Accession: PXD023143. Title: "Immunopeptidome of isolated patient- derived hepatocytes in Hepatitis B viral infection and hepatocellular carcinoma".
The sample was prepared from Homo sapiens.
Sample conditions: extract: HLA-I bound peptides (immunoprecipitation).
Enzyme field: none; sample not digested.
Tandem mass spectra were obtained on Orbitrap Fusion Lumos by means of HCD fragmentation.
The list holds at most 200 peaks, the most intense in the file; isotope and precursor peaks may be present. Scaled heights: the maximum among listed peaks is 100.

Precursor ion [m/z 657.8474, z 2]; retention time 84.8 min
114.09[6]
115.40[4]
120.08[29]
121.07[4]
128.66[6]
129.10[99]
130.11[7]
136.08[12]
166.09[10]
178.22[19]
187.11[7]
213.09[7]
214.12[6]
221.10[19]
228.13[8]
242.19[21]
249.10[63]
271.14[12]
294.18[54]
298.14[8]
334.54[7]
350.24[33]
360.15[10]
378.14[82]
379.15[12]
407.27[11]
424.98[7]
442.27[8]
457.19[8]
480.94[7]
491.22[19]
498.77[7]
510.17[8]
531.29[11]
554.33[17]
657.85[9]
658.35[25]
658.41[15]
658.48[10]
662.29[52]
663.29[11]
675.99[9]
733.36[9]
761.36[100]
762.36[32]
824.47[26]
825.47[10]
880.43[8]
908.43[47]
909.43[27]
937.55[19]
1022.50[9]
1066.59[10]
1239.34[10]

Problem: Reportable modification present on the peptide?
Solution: Yep: cyclisation to pyroglutamate on the N-terminus.

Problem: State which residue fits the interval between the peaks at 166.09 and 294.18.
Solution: A difference of 128.09 is observed; it matches lysine (K), residue mass 128.09.

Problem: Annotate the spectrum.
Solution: 120.08 -> F immonium; 166.09 -> y1; 214.12 -> int NV; 221.10 -> a2; 242.19 -> int LK; 249.10 -> b2; 271.14 -> int GNV; 294.18 -> y2; 378.14 -> b3; 379.15 -> b3 isotope; 407.27 -> y3; 491.22 -> b4; 554.33 -> y4; 657.85 -> precursor 2+; 662.29 -> b6; 663.29 -> b6 isotope; 733.36 -> a7; 761.36 -> b7; 762.36 -> b7 isotope; 824.47 -> y7; 825.47 -> y7 isotope; 880.43 -> a8; 908.43 -> b8; 909.43 -> b8 isotope; 937.55 -> y8; 1066.59 -> y9

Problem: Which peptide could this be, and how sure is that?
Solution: (pyro)-QHELGNVFLKF
Confidence in the match: confident

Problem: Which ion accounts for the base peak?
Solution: At m/z 761.36: b7, corresponding to the first 7 residues (QHELGNV), charge 1+.

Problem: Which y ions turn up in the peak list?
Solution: y1, y2, y3, y4, y7, y8 and y9.

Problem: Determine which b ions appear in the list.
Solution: b2, b3, b4, b6, b7 and b8.